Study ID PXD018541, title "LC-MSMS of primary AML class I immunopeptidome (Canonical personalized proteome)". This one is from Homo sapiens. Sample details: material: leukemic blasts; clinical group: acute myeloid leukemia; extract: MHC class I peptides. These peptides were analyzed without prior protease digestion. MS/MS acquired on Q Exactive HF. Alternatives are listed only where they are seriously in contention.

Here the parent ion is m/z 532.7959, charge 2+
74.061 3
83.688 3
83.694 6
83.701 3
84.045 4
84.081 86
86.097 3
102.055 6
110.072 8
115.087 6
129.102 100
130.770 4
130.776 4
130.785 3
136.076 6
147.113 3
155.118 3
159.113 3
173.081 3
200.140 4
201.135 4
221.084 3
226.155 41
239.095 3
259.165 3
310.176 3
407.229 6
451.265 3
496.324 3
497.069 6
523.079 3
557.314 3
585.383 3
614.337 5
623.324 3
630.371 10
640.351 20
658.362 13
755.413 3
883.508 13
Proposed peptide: KTRGNTPKY
Probability: 0.99
Calculated mass: 1063.5774 Da
Precursor mass error: -0.2 ppm
Backbone bonds with an ion: 4 of 8
Protein match: Nucleolar protein 56 (NOP56, O00567)
Measured neutral mass: 1063.577 Da
Fragment ions:
74.061: immonium T
84.081: immonium K-NH3
136.076: immonium Y
310.176: y2
407.229: y3
557.314: b5
630.371: a6
640.351: b6-H2O
658.362: b6
755.413: b7
883.508: b8